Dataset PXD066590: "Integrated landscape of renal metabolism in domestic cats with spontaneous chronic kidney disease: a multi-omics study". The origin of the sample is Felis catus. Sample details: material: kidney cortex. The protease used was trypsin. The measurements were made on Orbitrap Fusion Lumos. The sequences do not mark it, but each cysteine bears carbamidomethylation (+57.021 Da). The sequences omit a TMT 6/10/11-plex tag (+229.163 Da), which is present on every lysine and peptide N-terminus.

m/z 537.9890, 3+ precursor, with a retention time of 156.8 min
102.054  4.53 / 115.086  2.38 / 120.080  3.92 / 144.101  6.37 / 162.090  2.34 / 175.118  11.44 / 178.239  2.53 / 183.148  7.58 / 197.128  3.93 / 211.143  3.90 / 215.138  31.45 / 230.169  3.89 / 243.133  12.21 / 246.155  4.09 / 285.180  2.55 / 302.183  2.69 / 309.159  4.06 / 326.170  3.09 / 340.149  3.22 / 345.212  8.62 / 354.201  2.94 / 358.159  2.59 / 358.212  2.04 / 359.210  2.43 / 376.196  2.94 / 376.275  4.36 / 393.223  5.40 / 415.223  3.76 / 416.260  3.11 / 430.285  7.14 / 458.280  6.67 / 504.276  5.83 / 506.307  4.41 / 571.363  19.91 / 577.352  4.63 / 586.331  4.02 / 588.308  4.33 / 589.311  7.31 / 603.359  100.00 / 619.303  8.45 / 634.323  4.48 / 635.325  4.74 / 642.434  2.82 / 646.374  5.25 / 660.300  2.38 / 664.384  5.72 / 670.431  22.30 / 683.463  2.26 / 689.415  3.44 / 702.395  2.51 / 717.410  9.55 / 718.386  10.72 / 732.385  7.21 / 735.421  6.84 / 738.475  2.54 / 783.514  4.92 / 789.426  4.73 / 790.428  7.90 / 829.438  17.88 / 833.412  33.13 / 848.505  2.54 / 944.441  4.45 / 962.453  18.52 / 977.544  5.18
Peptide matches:
1. DILVLPLDLTDR	99%
Mods: only the fixed ones
Elemental formula: C70[13C]4H127N16[15N]O22
Theoretical neutral mass: 1610.9446 Da
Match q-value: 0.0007
From protein: Dehydrogenase/reductase 7 (DHRS7, A0ABI7ZCS0)
Taxon: Felis catus
Observed mass: 1610.945 Da
Peak identities:
102.054  4.53 n/a / 115.086  2.38 n/a / 120.080  3.92 n/a / 144.101  6.37 n/a / 162.090  2.34 n/a / 175.118  11.44 y1 / 178.239  2.53 n/a / 183.148  7.58 n/a / 197.128  3.93 n/a / 211.143  3.90 n/a / 215.138  31.45 n/a / 230.169  3.89 cleaved tag / 243.133  12.21 n/a / 246.155  4.09 n/a / 285.180  2.55 n/a / 302.183  2.69 n/a / 309.159  4.06 n/a / 326.170  3.09 int(PLD) / 340.149  3.22 n/a / 345.212  8.62 n/a / 354.201  2.94 n/a / 358.159  2.59 n/a / 358.212  2.04 n/a / 359.210  2.43 n/a / 376.196  2.94 n/a / 376.275  4.36 n/a / 393.223  5.40 n/a / 415.223  3.76 y7 2+ / 416.260  3.11 n/a / 430.285  7.14 a2 / 458.280  6.67 b2 / 504.276  5.83 y4 / 506.307  4.41 n/a / 571.363  19.91 b3 / 577.352  4.63 n/a / 586.331  4.02 n/a / 588.308  4.33 n/a / 589.311  7.31 n/a / 603.359  100.00 n/a / 619.303  8.45 y5 / 634.323  4.48 n/a / 635.325  4.74 n/a / 642.434  2.82 a4 / 646.374  5.25 n/a / 660.300  2.38 n/a / 664.384  5.72 n/a / 670.431  22.30 b4 / 683.463  2.26 n/a / 689.415  3.44 n/a / 702.395  2.51 n/a / 717.410  9.55 n/a / 718.386  10.72 n/a / 732.385  7.21 y6 / 735.421  6.84 n/a / 738.475  2.54 n/a / 783.514  4.92 b5 / 789.426  4.73 n/a / 790.428  7.90 n/a / 829.438  17.88 y7 / 833.412  33.13 n/a / 848.505  2.54 n/a / 944.441  4.45 n/a / 962.453  18.52 n/a / 977.544  5.18 n/a